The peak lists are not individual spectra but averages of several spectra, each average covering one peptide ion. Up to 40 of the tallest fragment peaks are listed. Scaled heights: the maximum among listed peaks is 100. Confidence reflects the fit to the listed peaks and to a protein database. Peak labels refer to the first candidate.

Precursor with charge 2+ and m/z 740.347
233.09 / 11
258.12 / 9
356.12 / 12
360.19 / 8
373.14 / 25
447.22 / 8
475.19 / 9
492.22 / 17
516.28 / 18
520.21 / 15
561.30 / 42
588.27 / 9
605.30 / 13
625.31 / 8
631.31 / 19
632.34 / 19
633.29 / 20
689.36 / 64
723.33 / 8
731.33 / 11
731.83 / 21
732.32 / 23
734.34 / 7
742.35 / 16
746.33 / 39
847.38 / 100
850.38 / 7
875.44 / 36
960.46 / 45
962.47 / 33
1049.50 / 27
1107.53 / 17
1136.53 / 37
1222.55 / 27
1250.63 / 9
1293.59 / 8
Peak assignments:
ion	m/z
b2	258.12
y3	360.19
b3	373.14
int ADFL	447.22
a4	492.22
y5	516.28
b4	520.21
a5	605.30
y6	631.31
b5	633.29
prec-H2O²⁺	731.33
prec-NH3²⁺	731.83
prec-NH3²⁺ iso1	732.32
b6	734.34
y7	746.33
y8	847.38
y9	960.46
y10	1107.53
y11	1222.55
y12	1293.59
Possible sequences:
#1 WADFLTDDGVQGR (very high)
PTMs: none
Bonds covered: 9 of 12

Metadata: The origin of the sample is Zea mays. The spectra were recorded with CID fragmentation.